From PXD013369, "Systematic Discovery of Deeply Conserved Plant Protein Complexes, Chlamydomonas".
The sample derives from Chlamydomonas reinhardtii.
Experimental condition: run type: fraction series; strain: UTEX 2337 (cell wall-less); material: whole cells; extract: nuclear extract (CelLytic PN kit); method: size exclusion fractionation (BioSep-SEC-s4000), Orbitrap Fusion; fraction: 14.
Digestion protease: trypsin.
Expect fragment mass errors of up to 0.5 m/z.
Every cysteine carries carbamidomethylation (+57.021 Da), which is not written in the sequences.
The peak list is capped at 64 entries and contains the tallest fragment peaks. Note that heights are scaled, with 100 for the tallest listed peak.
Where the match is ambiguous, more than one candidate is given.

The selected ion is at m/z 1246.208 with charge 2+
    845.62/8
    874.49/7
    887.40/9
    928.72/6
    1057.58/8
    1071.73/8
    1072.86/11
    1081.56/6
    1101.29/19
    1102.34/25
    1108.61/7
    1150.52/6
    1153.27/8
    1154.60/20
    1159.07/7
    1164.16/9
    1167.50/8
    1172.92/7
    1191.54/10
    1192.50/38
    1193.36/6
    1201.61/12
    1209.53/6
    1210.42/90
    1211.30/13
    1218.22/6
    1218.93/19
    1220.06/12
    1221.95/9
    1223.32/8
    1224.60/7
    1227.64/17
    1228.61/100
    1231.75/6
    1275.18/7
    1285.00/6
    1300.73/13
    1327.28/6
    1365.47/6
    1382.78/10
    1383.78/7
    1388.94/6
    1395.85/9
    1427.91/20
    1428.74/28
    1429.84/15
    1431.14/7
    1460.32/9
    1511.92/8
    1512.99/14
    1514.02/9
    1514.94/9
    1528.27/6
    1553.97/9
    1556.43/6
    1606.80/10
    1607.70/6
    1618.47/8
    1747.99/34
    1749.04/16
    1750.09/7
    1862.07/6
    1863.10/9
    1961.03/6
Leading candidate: QFAAIVNPPQAAILAVGASTPTVVR - 0.90
Modifications: none | Molecular formula: C113H187N31O32 | Explained intensity: 13% | Backbone bonds with an ion: 7 of 24 | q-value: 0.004 | From protein: Acetyltransferase component of pyruvate dehydrogenase complex (CHLRE_09g386735v5, A0A2K3DCF4) | Residues: 552-576 | Measured neutral mass: 2490.401 Da
Marked peaks:
  874.49 y18(2+)
  887.40 y9
  1057.58 y11
  1108.61 y23(2+)
  1191.54 b12-NH3
  1553.97 y16
  1747.99 y18
  1749.04 y18 13C
  1862.07 y19
  1961.03 y20